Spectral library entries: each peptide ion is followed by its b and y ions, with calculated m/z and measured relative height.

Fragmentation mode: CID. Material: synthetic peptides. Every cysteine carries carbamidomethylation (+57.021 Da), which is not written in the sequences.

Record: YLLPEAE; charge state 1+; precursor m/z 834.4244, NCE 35
#1 picco 390.239: 1 b(3)
#2 picco 445.193: 100 y(4)
#3 picco 558.277: 18 y(5)
#4 picco 616.334: 5 b(5)
#5 picco 687.371: 29 b(6)

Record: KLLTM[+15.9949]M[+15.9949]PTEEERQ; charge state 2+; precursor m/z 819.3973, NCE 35
#1 picco 432.220: 14 y(3)
#2 picco 561.263: 10 y(4)
#3 picco 690.305: 5 y(5)
#4 picco 698.808: 5 y(11)(2+)
#5 picco 746.363: 29 b(12)(2+)
#6 picco 755.350: 100 y(12)(2+)
#7 picco 888.406: 38 y(7)
#8 picco 1035.441: 10 y(8)
#9 picco 1206.574: 10 b(10)
#10 picco 1283.524: 10 y(10)

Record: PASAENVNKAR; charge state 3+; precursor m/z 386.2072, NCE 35
#1 picco 169.097: 12 b(2)
#2 picco 175.119: 8 y(1)
#3 picco 187.629: 2 y(3)(2+)
#4 picco 244.651: 4 y(4)(2+)
#5 picco 246.156: 7 y(2)
#6 picco 256.129: 3 b(3)
#7 picco 294.185: 5 y(5)(2+)
#8 picco 327.166: 3 b(4)
#9 picco 351.206: 21 y(6)(2+)
#10 picco 374.251: 20 y(3)
#11 picco 415.728: 10 y(7)(2+)
#12 picco 451.246: 14 y(8)(2+)
#13 picco 456.209: 8 b(5)
#14 picco 488.294: 34 y(4)
#15 picco 491.751: 18 b(10)(2+)
#16 picco 494.762: 100 y(9)(2+)
#17 picco 530.281: 100 y(10)(2+)
#18 picco 570.252: 11 b(6)
#19 picco 587.362: 2 y(5)
#20 picco 669.320: 2 b(7)
#21 picco 701.405: 3 y(6)
#22 picco 830.448: 1 y(7)

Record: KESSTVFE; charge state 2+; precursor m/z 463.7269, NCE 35
#1 picco 148.060: 19 y(1)
#2 picco 258.145: 1 b(2)
#3 picco 295.129: 85 y(2)
#4 picco 345.177: 2 b(3)
#5 picco 390.200: 11 b(7)(2+)
#6 picco 394.197: 4 y(3)
#7 picco 432.209: 3 b(4)
#8 picco 495.245: 2 y(4)
#9 picco 533.257: 5 b(5)
#10 picco 582.277: 2 y(5)
#11 picco 632.325: 100 b(6)
#12 picco 669.309: 3 y(6)
#13 picco 779.393: 65 b(7)

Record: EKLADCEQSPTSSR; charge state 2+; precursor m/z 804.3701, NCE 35
#1 picco 258.145: 3 b(2)
#2 picco 262.151: 2 y(2)
#3 picco 349.183: 5 y(3)
#4 picco 371.229: 13 b(3)
#5 picco 442.266: 7 b(4)
#6 picco 450.231: 2 y(4)
#7 picco 487.716: 1 b(8)(2+)
#8 picco 547.283: 46 y(5)
#9 picco 557.293: 30 b(5)
#10 picco 634.315: 42 y(6)
#11 picco 675.801: 5 y(12)(2+)
#12 picco 717.324: 5 b(6)
#13 picco 739.849: 24 y(13)(2+)
#14 picco 762.374: 24 y(7)
#15 picco 846.366: 7 b(7)
#16 picco 891.417: 16 y(8)
#17 picco 974.425: 10 b(8)
#18 picco 1051.447: 100 y(9)
#19 picco 1061.457: 11 b(9)
#20 picco 1166.474: 41 y(10)
#21 picco 1237.511: 46 y(11)
#22 picco 1259.557: 4 b(11)
#23 picco 1346.589: 2 b(12)
#24 picco 1350.595: 32 y(12)
#25 picco 1433.621: 3 b(13)

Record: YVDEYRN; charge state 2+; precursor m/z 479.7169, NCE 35
#1 picco 263.139: 32 b(2)
#2 picco 289.162: 3 y(2)
#3 picco 378.166: 6 b(3)
#4 picco 398.185: 3 y(6)(2+)
#5 picco 413.690: 3 b(6)(2+)
#6 picco 452.225: 10 y(3)
#7 picco 507.209: 4 b(4)
#8 picco 581.268: 7 y(4)
#9 picco 670.272: 1 b(5)
#10 picco 696.295: 100 y(5)
#11 picco 795.363: 3 y(6)
#12 picco 826.373: 5 b(6)

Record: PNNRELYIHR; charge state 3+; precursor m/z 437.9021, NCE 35
#1 picco 156.593: 2 y(2)(2+)
#2 picco 175.119: 25 y(1)
#3 picco 212.103: 6 b(2)
#4 picco 213.135: 6 y(3)(2+)
#5 picco 241.627: 3 b(4)(2+)
#6 picco 294.666: 11 y(4)(2+)
#7 picco 306.148: 12 b(5)(2+)
#8 picco 312.178: 26 y(2)
#9 picco 326.146: 2 b(3)
#10 picco 351.208: 6 y(5)(2+)
#11 picco 362.690: 23 b(6)(2+)
#12 picco 415.730: 8 y(6)(2+)
#13 picco 425.262: 71 y(3)
#14 picco 444.222: 7 b(7)(2+)
#15 picco 482.247: 3 b(4)
#16 picco 493.780: 4 y(7)(2+)
#17 picco 500.764: 7 b(8)(2+)
#18 picco 550.802: 32 y(8)(2+)
#19 picco 569.294: 12 b(9)(2+)
#20 picco 588.325: 32 y(4)
#21 picco 607.823: 100 y(9)(2+)
#22 picco 611.290: 9 b(5)
#23 picco 701.409: 4 y(5)
#24 picco 724.374: 11 b(6)
#25 picco 887.437: 6 b(7)
#26 picco 1000.521: 3 b(8)

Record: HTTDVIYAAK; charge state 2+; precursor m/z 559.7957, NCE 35
#1 picco 239.114: 33 b(2)
#2 picco 664.403: 22 y(6)
#3 picco 880.477: 100 y(8)
#4 picco 972.479: 22 b(9)
#5 picco 981.525: 56 y(9)

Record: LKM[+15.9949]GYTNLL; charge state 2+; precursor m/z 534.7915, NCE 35
#1 picco 242.186: 16 b(2)
#2 picco 245.186: 12 y(2)
#3 picco 305.157: 1 b(5)(2+)
#4 picco 359.229: 4 y(3)
#5 picco 389.222: 6 b(3)
#6 picco 412.702: 11 b(7)(2+)
#7 picco 446.243: 27 b(4)
#8 picco 460.277: 55 y(4)
#9 picco 469.244: 100 b(8)(2+)
#10 picco 478.250: 12 y(8)(2+)
#11 picco 609.307: 35 b(5)
#12 picco 623.340: 4 y(5)
#13 picco 680.361: 4 y(6)
#14 picco 710.354: 14 b(6)
#15 picco 824.397: 38 b(7)
#16 picco 827.397: 38 y(7)
#17 picco 937.481: 16 b(8)
#18 picco 955.492: 8 y(8)

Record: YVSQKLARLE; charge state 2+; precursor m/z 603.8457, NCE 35
#1 picco 261.145: 3 y(2)
#2 picco 263.139: 18 b(2)
#3 picco 350.171: 4 b(3)
#4 picco 365.235: 7 y(6)(2+)
#5 picco 417.246: 18 y(3)
#6 picco 429.264: 3 y(7)(2+)
#7 picco 472.780: 100 y(8)(2+)
#8 picco 473.777: 29 b(8)(2+)
#9 picco 478.230: 4 b(4)
#10 picco 488.283: 50 y(4)
#11 picco 522.314: 19 y(9)(2+)
#12 picco 530.319: 32 b(9)(2+)
#13 picco 719.409: 13 b(6)
#14 picco 729.462: 48 y(6)
#15 picco 790.446: 8 b(7)
#16 picco 857.520: 12 y(7)
#17 picco 944.552: 59 y(8)
#18 picco 946.547: 6 b(8)
#19 picco 1043.621: 1 y(9)
#20 picco 1059.631: 2 b(9)

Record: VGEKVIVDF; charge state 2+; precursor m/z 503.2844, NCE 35
#1 picco 157.097: 2 b(2)
#2 picco 166.086: 30 y(1)
#3 picco 281.113: 65 y(2)
#4 picco 286.140: 2 b(3)
#5 picco 363.231: 2 b(7)(2+)
#6 picco 380.182: 18 y(3)
#7 picco 414.235: 5 b(4)
#8 picco 420.745: 39 b(8)(2+)
#9 picco 493.266: 10 y(4)
#10 picco 513.303: 6 b(5)
#11 picco 592.334: 2 y(5)
#12 picco 626.387: 39 b(6)
#13 picco 720.429: 4 y(6)
#14 picco 725.456: 100 b(7)
#15 picco 840.483: 66 b(8)
#16 picco 849.472: 6 y(7)
#17 picco 906.493: 7 y(8)

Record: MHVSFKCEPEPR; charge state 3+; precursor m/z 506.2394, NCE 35
#1 picco 175.119: 3 y(1)
#2 picco 249.637: 2 y(4)(2+)
#3 picco 269.107: 34 b(2)
#4 picco 272.172: 29 y(2)
#5 picco 368.175: 15 b(3)
#6 picco 394.174: 7 y(6)(2+)
#7 picco 401.214: 1 y(3)
#8 picco 445.704: 3 b(7)(2+)
#9 picco 455.207: 2 b(4)
#10 picco 458.221: 3 y(7)(2+)
#11 picco 498.267: 40 y(4)
#12 picco 531.755: 1 y(8)(2+)
#13 picco 558.752: 2 b(9)(2+)
#14 picco 575.271: 33 y(9)(2+)
#15 picco 602.276: 6 b(5)
#16 picco 623.273: 39 b(10)(2+)
#17 picco 624.806: 100 y(10)(2+)
#18 picco 627.310: 5 y(5)
#19 picco 671.800: 2 b(11)(2+)
#20 picco 693.335: 16 y(11)(2+)
#21 picco 730.370: 4 b(6)
#22 picco 787.340: 6 y(6)

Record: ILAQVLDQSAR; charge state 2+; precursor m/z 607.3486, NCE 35
#1 picco 175.119: 2 y(1)
#2 picco 227.175: 17 b(2)
#3 picco 246.156: 6 y(2)
#4 picco 298.213: 8 b(3)
#5 picco 333.188: 13 y(3)
#6 picco 345.182: 3 y(6)(2+)
#7 picco 426.271: 11 b(4)
#8 picco 458.746: 7 y(8)(2+)
#9 picco 461.247: 20 y(4)
#10 picco 494.265: 21 y(9)(2+)
#11 picco 525.340: 35 b(5)
#12 picco 550.807: 10 y(10)(2+)
#13 picco 576.274: 50 y(5)
#14 picco 638.424: 20 b(6)
#15 picco 689.358: 100 y(6)
#16 picco 753.451: 11 b(7)
#17 picco 788.426: 54 y(7)
#18 picco 881.509: 10 b(8)
#19 picco 916.485: 26 y(8)
#20 picco 968.541: 7 b(9)
#21 picco 987.522: 52 y(9)
#22 picco 1039.578: 6 b(10)
#23 picco 1100.606: 2 y(10)